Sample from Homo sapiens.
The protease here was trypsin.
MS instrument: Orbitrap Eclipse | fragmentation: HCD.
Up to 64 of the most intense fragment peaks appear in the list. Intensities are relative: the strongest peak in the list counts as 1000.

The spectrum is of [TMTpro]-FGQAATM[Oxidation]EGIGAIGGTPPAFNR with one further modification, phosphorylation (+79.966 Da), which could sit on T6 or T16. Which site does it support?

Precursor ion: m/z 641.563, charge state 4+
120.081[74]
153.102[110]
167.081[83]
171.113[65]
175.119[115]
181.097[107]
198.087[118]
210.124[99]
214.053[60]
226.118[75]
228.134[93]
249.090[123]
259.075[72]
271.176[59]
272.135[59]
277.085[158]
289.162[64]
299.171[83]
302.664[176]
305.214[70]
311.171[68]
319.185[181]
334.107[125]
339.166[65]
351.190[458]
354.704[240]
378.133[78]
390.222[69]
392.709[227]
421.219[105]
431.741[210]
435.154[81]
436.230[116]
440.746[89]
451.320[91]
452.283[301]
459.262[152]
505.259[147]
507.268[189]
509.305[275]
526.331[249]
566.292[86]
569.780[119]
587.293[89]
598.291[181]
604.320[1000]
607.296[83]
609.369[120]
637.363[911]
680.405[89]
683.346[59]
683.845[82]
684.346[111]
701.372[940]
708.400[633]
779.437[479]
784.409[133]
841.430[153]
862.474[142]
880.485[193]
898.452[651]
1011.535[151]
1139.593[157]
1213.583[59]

Localization to T16 is in line with b6 at 880.485 and b9 at 1213.583; localization to T6 is not. With the modification at T16, the peptide reads [TMTpro]-FGQAATM[Oxidation]EGIGAIGGT[Phospho]PPAFNR.

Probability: 99%
Ions assigned:
* 120.081 = F immonium
* 171.113 = GI internal
* 175.119 = y1
* 228.134 = GIG internal
* 249.090 = TM[Oxidation] internal
* 259.075 = M[Oxidation]E-H2O internal
* 272.135 = y2-NH3
* 277.085 = M[Oxidation]E internal
* 289.162 = y2
* 299.171 = GIGA internal
* 302.664 = y5^2
* 305.214 = intact tag
* 334.107 = M[Oxidation]EG internal
* 351.190 = y6^2
* 378.133 = TM[Oxidation]E internal
* 392.709 = y7-H3PO4^2
* 421.219 = y8-H3PO4^2
* 435.154 = TM[Oxidation]EG internal
* 436.230 = y3
* 452.283 = b1
* 507.268 = y4
* 509.305 = b2
* 587.293 = y5-NH3
* 604.320 = y5
* 609.369 = a3
* 637.363 = b3
* 680.405 = a4
* 684.346 = y6-NH3
* 701.372 = y6
* 708.400 = b4
* 779.437 = b5
* 784.409 = y7-H3PO4
* 841.430 = y8-H3PO4
* 862.474 = b6-H2O
* 880.485 = b6
* 898.452 = y9-H3PO4
* 1011.535 = y10-H3PO4
* 1139.593 = y12-H3PO4
* 1213.583 = b9